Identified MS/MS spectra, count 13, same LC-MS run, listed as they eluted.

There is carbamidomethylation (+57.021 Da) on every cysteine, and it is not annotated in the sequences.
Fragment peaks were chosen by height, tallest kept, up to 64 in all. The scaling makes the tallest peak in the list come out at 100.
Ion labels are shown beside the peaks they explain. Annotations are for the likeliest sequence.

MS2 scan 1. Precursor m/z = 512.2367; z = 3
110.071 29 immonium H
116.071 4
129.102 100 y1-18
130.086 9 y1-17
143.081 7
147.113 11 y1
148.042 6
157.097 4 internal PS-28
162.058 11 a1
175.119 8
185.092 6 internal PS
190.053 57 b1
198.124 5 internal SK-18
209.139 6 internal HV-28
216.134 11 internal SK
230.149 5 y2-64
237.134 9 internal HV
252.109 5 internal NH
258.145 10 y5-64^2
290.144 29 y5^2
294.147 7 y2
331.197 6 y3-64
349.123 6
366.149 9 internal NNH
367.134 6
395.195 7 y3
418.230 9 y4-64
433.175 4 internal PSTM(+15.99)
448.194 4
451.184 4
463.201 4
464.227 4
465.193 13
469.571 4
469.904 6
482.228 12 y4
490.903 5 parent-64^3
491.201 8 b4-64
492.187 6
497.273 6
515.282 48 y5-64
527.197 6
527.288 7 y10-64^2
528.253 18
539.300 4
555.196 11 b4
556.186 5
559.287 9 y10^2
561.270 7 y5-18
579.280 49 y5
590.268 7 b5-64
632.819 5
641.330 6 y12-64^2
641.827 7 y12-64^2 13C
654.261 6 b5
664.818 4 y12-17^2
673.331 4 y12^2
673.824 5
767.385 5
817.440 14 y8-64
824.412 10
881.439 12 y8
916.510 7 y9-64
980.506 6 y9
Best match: (+42.01)-M(+15.99)NNHVSSKPSTM(+15.99)K
Confidence in the match: secure, 99%
Elemental formula: C61H103N19O23S2; Share of listed intensity explained: 80%; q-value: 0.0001; Neutral mass: 1533.688 Da

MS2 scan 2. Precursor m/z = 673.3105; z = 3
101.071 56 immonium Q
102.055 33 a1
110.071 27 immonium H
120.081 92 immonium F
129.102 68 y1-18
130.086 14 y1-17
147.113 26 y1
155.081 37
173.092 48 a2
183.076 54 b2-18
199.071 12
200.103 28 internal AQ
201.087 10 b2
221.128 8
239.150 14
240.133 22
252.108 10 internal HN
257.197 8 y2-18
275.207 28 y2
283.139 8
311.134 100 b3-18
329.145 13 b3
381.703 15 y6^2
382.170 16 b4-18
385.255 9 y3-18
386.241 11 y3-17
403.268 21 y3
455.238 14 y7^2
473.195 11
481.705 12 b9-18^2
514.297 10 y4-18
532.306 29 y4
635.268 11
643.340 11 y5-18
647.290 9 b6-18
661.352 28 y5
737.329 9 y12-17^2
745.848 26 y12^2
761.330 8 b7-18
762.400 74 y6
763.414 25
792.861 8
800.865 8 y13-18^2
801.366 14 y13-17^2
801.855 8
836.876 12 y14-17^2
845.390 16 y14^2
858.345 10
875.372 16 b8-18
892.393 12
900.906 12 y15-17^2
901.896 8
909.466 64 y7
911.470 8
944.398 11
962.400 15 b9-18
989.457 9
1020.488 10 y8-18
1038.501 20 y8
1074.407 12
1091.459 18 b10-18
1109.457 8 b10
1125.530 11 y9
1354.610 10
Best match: EAQAQHNNSEFTEEQKK
Confidence in the match: secure, 99%
Elemental formula: C83H128N26O33; Share of listed intensity explained: 82%; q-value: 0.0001; Neutral mass: 2016.910 Da

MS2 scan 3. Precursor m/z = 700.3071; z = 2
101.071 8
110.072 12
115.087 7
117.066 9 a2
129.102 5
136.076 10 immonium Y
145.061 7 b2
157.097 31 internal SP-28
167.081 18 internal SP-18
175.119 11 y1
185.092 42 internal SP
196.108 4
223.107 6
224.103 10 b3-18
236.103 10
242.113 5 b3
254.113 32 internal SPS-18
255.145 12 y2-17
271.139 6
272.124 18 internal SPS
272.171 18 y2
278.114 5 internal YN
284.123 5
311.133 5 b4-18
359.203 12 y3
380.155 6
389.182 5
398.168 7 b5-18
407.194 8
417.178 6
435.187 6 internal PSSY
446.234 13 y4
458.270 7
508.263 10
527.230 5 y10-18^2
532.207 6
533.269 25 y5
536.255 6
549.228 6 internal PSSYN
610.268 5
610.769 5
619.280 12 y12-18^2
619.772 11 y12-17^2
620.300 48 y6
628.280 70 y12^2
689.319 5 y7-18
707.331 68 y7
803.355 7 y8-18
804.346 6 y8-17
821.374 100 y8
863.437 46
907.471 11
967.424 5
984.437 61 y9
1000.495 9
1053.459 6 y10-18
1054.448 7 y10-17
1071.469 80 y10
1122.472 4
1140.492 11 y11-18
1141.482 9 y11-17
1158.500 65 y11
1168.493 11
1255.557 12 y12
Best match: GSPSSYNSSSSSPR
Confidence in the match: secure, 99%
Elemental formula: C55H86N18O25; Share of listed intensity explained: 81%; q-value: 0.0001; Neutral mass: 1398.600 Da

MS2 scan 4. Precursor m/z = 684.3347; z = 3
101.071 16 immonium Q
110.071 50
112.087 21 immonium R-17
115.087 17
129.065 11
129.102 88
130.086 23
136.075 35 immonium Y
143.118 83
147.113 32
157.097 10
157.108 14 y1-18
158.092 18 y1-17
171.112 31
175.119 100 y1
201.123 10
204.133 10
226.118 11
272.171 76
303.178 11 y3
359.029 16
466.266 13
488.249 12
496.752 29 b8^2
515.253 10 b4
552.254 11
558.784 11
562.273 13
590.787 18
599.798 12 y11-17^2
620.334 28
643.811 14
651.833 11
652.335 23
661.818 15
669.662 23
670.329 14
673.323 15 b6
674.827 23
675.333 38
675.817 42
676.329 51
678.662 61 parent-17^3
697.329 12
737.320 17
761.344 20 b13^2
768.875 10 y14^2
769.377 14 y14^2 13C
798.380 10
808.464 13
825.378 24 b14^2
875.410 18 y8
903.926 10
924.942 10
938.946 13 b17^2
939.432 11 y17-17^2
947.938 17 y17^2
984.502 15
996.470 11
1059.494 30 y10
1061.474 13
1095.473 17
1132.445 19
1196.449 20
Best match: RQTEGTYRPSSEEQVGAR
Confidence in the match: secure, 99%
Elemental formula: C83H135N29O32; Share of listed intensity explained: 33%; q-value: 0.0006; Neutral mass: 2049.982 Da

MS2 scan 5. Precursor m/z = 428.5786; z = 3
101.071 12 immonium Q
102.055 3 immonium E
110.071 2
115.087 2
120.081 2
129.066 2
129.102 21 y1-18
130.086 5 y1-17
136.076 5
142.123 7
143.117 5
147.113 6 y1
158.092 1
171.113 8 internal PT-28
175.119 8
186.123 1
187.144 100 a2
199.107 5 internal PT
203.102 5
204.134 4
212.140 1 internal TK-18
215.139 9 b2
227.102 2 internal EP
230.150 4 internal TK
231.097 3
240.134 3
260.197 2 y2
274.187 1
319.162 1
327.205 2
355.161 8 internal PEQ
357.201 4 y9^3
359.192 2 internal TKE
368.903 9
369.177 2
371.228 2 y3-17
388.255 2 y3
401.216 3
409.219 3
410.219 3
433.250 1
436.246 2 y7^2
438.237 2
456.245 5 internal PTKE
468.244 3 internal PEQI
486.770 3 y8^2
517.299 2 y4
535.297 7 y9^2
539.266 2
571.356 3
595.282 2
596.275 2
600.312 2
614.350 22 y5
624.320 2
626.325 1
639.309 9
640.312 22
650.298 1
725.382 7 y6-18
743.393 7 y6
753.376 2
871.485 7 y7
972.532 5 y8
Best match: TIPTKEPEQIK
Confidence in the match: secure, 99%
Elemental formula: C57H98N14O19; Share of listed intensity explained: 68%; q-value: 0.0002; Neutral mass: 1282.714 Da

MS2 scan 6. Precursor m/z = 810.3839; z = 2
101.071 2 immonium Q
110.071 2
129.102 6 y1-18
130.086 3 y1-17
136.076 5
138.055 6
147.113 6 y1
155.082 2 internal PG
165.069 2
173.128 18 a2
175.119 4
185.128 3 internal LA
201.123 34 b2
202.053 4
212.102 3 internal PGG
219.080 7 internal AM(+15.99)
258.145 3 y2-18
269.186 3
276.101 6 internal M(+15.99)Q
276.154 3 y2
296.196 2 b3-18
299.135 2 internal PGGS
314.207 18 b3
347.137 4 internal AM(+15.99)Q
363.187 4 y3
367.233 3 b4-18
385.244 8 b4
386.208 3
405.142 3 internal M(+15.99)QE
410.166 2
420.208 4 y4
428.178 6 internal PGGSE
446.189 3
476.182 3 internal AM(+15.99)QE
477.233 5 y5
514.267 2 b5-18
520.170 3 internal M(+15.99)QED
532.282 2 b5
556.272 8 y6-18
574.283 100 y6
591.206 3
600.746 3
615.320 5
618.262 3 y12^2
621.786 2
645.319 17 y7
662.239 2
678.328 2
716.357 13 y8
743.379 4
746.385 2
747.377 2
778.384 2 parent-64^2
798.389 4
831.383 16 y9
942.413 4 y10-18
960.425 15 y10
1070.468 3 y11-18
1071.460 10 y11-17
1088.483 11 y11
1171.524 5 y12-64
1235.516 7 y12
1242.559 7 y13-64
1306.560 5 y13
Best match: SLLAM(+15.99)QEDAAPGGSEK
Confidence in the match: secure, 99%
Elemental formula: C66H110N18O27S; Share of listed intensity explained: 86%; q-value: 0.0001; Neutral mass: 1618.753 Da

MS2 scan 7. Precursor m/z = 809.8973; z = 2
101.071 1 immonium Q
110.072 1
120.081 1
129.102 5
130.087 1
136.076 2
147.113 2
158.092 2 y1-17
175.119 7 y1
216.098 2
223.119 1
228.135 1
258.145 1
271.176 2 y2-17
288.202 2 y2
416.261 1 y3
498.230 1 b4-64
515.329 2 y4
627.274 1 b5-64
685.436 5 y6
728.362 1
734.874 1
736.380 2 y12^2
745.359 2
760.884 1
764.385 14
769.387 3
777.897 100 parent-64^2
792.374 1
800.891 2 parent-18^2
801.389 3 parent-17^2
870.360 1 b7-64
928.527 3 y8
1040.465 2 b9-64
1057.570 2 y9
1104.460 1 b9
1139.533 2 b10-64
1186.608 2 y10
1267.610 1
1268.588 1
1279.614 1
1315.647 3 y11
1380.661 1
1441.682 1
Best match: M(+15.99)REEENEGIVQLR
Confidence in the match: secure, 99%
Elemental formula: C65H111N21O25S; Share of listed intensity explained: 76%; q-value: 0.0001; Neutral mass: 1617.780 Da

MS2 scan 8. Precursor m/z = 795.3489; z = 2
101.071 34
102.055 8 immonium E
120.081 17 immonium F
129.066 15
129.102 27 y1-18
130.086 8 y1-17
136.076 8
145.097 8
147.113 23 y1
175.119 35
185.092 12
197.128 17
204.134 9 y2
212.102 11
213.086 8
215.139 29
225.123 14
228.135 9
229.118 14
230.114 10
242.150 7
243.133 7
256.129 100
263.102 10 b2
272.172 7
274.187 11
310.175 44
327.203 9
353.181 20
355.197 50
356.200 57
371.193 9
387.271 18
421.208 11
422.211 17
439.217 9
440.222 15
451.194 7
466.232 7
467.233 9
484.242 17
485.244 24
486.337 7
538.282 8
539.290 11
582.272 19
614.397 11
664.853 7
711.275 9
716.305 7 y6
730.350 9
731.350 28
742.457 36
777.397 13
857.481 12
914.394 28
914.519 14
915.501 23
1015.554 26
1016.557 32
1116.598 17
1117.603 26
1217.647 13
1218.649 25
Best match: FDENGLPTHDMEGK
Confidence in the match: probable, 90%
Elemental formula: C67H100N18O25S; Share of listed intensity explained: 9%; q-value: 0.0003; Neutral mass: 1588.683 Da

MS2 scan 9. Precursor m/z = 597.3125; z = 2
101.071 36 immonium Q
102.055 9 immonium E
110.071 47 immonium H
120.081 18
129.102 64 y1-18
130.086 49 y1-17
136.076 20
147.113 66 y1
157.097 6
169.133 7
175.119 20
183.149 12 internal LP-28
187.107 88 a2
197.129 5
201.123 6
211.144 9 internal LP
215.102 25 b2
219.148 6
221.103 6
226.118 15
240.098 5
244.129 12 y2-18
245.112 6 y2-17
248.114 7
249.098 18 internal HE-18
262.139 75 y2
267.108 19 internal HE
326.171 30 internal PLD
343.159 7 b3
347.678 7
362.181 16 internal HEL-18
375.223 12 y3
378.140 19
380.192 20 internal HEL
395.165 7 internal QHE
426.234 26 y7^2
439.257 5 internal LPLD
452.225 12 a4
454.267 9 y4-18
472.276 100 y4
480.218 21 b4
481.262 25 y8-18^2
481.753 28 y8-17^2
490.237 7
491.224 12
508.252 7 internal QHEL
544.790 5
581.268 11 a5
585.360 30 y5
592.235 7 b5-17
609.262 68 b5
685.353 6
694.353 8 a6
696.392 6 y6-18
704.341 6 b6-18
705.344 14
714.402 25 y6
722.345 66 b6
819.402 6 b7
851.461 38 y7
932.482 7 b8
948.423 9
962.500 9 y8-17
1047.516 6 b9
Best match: DVQHELPLDK
Confidence in the match: secure, 99%
Elemental formula: C52H84N14O18; Share of listed intensity explained: 85%; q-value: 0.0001; Neutral mass: 1192.610 Da

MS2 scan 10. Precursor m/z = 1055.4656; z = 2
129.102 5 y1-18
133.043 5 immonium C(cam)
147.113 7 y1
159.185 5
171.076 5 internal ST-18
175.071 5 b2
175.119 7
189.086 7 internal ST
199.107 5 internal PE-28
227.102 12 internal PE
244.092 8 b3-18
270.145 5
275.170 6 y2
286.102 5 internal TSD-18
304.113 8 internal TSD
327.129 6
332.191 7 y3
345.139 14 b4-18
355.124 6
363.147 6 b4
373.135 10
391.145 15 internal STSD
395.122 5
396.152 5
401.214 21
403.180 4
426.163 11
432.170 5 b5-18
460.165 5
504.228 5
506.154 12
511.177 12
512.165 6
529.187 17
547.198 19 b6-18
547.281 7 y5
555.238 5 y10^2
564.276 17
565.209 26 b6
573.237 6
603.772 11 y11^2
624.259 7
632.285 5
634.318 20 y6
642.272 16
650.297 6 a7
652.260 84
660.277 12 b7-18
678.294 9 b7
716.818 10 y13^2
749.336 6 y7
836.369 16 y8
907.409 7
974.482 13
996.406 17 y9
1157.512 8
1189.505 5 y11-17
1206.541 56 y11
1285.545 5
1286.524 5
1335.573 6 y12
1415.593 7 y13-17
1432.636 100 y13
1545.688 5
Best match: SSSTSDIPEPLCSDSSQGQK
Confidence in the match: secure, 99%
Elemental formula: C83H136N24O38S; Share of listed intensity explained: 59%; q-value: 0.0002; Neutral mass: 2108.917 Da

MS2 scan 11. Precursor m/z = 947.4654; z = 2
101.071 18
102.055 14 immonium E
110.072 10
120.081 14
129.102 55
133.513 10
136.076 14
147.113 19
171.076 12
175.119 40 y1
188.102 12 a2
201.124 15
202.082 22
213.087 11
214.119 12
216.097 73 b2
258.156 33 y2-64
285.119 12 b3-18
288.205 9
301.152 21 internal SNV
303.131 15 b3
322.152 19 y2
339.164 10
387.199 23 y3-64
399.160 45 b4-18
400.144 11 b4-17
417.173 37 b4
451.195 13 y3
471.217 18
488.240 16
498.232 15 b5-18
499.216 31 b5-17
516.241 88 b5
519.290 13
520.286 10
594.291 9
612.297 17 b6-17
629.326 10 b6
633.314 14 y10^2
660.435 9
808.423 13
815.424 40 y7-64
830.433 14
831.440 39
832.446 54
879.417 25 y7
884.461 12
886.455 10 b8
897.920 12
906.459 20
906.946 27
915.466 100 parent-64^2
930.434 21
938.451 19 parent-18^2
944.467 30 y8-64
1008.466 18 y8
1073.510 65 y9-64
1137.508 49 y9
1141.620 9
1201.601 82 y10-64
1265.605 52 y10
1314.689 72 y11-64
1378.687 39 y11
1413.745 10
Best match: NTSNVIKEESELVEM(+15.99)R
Confidence in the match: secure, 99%
Elemental formula: C77H132N22O31S; Share of listed intensity explained: 68%; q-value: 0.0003; Neutral mass: 1892.916 Da

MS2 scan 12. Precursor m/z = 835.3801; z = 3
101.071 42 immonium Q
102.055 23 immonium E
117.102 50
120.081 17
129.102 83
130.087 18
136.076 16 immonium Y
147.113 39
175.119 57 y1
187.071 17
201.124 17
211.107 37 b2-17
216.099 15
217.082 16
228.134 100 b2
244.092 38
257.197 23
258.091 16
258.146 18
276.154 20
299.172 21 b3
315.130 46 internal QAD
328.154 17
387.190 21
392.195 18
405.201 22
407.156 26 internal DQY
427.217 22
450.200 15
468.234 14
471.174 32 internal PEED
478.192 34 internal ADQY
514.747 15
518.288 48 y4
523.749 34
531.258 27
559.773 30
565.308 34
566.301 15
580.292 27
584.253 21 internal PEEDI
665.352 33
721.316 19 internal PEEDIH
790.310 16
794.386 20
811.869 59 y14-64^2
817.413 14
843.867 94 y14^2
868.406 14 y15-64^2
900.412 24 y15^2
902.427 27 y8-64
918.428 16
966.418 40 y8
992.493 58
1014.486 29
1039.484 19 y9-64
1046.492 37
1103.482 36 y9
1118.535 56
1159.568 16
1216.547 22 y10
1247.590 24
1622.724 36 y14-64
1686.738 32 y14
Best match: VQADQYIPEEDIHGEM(+15.99)DTIER
Confidence in the match: probable, 90%
Elemental formula: C105H162N28O41S; Share of listed intensity explained: 48%; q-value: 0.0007; Neutral mass: 2503.118 Da

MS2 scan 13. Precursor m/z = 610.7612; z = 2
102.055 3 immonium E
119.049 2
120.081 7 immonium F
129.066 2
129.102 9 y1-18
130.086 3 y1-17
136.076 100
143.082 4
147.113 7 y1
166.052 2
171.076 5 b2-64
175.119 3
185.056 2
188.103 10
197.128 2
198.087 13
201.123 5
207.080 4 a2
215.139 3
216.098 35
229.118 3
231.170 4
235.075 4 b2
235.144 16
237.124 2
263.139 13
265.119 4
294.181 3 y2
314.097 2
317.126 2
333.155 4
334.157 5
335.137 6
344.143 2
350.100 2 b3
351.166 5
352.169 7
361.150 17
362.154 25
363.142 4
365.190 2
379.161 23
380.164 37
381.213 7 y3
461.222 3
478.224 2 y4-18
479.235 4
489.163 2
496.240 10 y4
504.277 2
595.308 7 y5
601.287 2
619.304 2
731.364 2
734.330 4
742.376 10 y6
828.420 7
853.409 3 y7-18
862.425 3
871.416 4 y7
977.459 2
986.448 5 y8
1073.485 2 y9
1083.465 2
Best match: M(+15.99)SDEFVDSFK
Confidence in the match: secure, 99%
Elemental formula: C53H77N11O20S; Share of listed intensity explained: 19%; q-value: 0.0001; Neutral mass: 1219.508 Da

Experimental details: The sample analysed here came from Homo sapiens. Androgen-sensitive VCaP prostate cancer cells were stimulated with the synthetic androgen R1881 and treated with the AR antagonist darolutamide, and profiled by label-free proteomics at two time points. The study compares protein responses with transcript responses to androgen stimulation and AR inhibition. VCaP cells lysed in 5% SDS, trypsin digestion (S-trap), high-pH reverse phase fractionation into 6 fractions, 2 h nanoLC-MS/MS on Q Exactive Plus, label-free quantification with MaxQuant. Sample conditions: strain: VCaP; material: prostate cancer cell line. The sample was digested using trypsin. Fragmentation: HCD; instrument: Q Exactive Plus.